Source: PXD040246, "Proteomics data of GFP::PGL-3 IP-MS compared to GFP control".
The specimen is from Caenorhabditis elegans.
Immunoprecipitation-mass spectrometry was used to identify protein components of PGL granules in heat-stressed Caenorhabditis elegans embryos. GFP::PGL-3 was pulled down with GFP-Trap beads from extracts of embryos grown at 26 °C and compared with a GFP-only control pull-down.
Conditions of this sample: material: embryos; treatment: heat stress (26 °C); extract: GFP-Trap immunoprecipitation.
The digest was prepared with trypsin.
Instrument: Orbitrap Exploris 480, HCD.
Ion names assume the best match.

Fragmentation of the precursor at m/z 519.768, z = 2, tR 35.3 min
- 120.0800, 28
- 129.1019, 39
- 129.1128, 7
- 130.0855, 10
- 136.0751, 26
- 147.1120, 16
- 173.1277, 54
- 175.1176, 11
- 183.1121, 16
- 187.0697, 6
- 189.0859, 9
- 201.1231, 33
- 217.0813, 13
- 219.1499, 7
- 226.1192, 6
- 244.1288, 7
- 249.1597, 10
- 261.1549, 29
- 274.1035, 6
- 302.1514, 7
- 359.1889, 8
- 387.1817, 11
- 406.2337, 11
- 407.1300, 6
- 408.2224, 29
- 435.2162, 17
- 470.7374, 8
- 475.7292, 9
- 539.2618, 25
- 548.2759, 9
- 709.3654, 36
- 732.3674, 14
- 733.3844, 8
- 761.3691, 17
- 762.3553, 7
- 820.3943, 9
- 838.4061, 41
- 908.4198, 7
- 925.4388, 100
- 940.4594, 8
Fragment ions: 925.44 -> y8, 173.13 -> a2, 838.41 -> y7, 129.10 -> y1-H2O, 709.37 -> y6, 201.12 -> b2, 408.22 -> y3, 261.15 -> y2, 120.08 -> imm(F), 539.26 -> y4, 183.11 -> b2-H2O, 147.11 -> y1, 217.08 -> int. SE, 387.18 -> b4, 130.09 -> y1-NH3, 189.09 -> int. SE-CO, 820.39 -> y7-H2O, 359.19 -> a4, 244.13 -> y2-NH3, 908.42 -> y8-NH3, 302.15 -> int. GLM, 274.10 -> int. SEG, 187.07 -> int. EG
Ranking:
1) ISEGLMFNK (near certain)
Modified residues: none; Chemical formula: C46H75N11O14S; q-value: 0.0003; Precursor neutral mass: 1037.521 Da